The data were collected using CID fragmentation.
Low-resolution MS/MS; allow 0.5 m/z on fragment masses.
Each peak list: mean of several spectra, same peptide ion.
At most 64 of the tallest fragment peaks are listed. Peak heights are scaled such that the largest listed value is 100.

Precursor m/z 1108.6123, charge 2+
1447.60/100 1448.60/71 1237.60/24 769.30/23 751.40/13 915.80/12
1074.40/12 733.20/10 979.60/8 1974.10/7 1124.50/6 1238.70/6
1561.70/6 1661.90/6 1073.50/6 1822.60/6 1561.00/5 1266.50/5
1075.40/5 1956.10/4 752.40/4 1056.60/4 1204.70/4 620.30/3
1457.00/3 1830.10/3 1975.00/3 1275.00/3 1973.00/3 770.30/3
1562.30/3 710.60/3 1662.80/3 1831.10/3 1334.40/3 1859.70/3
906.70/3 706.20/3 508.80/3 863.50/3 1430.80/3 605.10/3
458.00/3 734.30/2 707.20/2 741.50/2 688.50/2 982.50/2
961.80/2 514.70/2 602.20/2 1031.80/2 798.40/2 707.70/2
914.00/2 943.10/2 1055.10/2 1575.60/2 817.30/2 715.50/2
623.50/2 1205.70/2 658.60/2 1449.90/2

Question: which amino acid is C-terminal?
It is lysine (K).

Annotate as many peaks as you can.
- 798.40: y(7)+
- 1124.50: y(10)+
- 1237.60: y(11)+
- 1447.60: y(13)+
- 1561.00: y(14)+
- 1661.90: y(15)+
- 1830.10: y(17)+
- 915.80: y(17)++
- 769.30: b(7)+
- 979.60: b(9)+
- 1973.00: b(18)+
- 1430.80: y(13)-NH3+
- 751.40: b(7)-H2O+
- 1074.40: b(10)-H2O+
- 1956.10: b(18)-NH3+
- 741.50: a(7)+
- 770.30: b(7)+ isotope
- 1238.70: y(11)+ isotope
- 1448.60: y(13)+ isotope
- 1662.80: y(15)+ isotope
- 1831.10: y(17)+ isotope

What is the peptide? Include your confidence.
EQEPATLPILPNDLQSIIPK
How sure: 99%

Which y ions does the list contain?
y7, y10, y11, y13, y14, y15 and y17.

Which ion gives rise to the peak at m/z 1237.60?
The peak at m/z 1237.60 is assigned to y(11)+, which represents the last 11 residues (LPNDLQSIIPK), charge 1+.